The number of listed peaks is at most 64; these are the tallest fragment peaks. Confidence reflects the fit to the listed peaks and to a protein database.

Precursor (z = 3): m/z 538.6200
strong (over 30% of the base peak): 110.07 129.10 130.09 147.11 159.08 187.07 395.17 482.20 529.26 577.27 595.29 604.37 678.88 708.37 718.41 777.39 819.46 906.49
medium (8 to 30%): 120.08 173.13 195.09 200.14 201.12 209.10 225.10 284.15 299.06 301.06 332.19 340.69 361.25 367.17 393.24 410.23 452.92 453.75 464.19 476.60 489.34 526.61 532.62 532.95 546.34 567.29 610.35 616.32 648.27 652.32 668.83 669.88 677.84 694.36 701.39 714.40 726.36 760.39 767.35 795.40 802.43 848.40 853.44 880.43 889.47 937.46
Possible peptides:
  N(+0.98)AAHSLLSTNDKTIK - 99%
Monoisotopic mass: 1612.8420 Da
Precursor error: -2.4 ppm
Cleavages seen: 13 of 14
Observed mass: 1612.838 Da
Residues the ladder does not order: N1-A2
Peaks accounted for: H immonium (110.07) | y1-H2O (129.10) | y1-NH3 (130.09) | y1 (147.11) | a2 (159.08) | int(SL-CO) (173.13) | b2 (187.07) | int(SL) (201.12) | int(AH) (209.10) | int(HS) (225.10) | y3 (361.25) | a4 (367.17) | b4 (395.17) | y7++ (410.23) | y12+++ (452.92) | y8++ (453.75) | b5-H2O (464.19) | y13+++ (476.60) | b5 (482.20) | y4 (489.34) | precursor-H2O+++ (532.62) | precursor-NH3+++ (532.95) | b6-H2O (577.27) | b6 (595.29) | y5 (604.37) | y11++ (610.35) | b13-H2O++ (668.83) | y12-H2O++ (669.88) | b13++ (677.84) | y12++ (678.88) | y6-NH3 (701.39) | b7 (708.37) | y13++ (714.40) | y6 (718.41) | b8-H2O (777.39) | b8 (795.40) | y7-NH3 (802.43) | y7 (819.46) | y8-NH3 (889.47) | y8 (906.49)

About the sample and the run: The biological source of the sample is Homo sapiens. MS/MS fragmentation: HCD.